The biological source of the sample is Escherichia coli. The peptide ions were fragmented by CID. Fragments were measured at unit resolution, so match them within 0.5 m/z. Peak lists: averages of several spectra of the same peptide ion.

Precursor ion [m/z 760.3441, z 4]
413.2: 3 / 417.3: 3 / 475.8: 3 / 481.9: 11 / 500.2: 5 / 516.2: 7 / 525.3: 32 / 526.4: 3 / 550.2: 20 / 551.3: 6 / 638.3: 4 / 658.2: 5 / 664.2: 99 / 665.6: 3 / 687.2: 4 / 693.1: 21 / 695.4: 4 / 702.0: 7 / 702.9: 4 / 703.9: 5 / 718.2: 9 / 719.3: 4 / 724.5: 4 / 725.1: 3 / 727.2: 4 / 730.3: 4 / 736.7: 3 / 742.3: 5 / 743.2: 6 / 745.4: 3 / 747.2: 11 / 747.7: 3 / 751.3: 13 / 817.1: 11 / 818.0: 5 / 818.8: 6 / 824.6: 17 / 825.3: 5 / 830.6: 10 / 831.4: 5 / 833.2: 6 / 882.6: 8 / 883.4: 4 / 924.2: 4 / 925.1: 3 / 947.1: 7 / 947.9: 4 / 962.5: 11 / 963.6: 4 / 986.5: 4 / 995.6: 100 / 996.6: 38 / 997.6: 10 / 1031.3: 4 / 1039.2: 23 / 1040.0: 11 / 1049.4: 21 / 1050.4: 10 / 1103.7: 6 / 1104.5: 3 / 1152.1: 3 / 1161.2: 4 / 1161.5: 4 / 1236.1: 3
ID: IHAEVPADESPEMTEGYEGFYHLASMK (prob. 0.90)
Mods: none
Calculated mass: 3037.3474 Da
Bond coverage: 8 of 26
Assignments: 995.6 -> y(17)^2, 664.2 -> y(17)^3, 525.3 -> b(10)^2, 1039.2 -> y(18)^2, 693.1 -> y(18)^3, 1049.4 -> b(10), 550.2 -> b(5), 817.1 -> y(14)^2, 962.5 -> b(9), 481.9 -> b(9)^2, 830.6 -> y(22)^3 or b(22)^3, 1050.4 -> b(10) isotope, 718.2 -> b(7), 882.6 -> y(15)^2, 818.8 -> b(15)^2, 833.2 -> b(8), 551.3 -> b(5) isotope, 703.9 -> b(13)^2, 963.6 -> b(9) isotope, 719.3 -> b(7) isotope